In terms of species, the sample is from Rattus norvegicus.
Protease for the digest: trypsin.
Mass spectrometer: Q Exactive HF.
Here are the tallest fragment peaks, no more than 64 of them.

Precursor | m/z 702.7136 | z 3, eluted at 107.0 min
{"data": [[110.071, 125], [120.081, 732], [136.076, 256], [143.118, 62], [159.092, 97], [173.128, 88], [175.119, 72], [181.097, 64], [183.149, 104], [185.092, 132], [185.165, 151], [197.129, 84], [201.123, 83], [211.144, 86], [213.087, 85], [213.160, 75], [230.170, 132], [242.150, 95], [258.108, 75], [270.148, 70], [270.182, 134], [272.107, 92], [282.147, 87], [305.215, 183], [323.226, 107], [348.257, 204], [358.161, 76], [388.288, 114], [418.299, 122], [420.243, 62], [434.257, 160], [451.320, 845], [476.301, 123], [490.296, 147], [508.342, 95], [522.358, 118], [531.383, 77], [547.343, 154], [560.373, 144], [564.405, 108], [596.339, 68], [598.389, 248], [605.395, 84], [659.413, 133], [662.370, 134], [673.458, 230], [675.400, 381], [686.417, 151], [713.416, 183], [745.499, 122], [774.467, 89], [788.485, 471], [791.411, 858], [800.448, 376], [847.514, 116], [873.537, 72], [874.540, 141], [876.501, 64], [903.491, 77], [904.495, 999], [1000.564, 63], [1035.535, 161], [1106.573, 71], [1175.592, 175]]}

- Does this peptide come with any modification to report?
  Yes. What should be reported: a TMTpro tag on the N-terminus and a TMTpro tag on K13.

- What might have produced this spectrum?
  (+304.21)-ELDELMASLSDFK(+304.21)
Probability correct: 99%
Other candidates: nothing close

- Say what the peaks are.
  451.320: y1 +K(+304.21)
598.389: y2 +F
713.416: y3 +D
800.448: y4 +S
1000.564: y6 +SL
434.257: b1 +(+304.21)-E
547.343: b2 +L
662.370: b3 +D
791.411: b4 +E
904.495: b5 +L
1035.535: b6 +M
1106.573: b7 +A
1175.592: b8-18
876.501: a5
173.128: int(SL-28)
201.123: int(SL)
358.161: int(LDE)
120.081: imm(F)
305.215: whole tag

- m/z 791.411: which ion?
  The annotation at m/z 791.411 is b4, which stands for the first 4 residues (ELDE), charge 1+.

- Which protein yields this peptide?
  Paxillin (Pxn, Q66H76), residues 294 to 306.

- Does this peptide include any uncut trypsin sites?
  Missed sites: 0.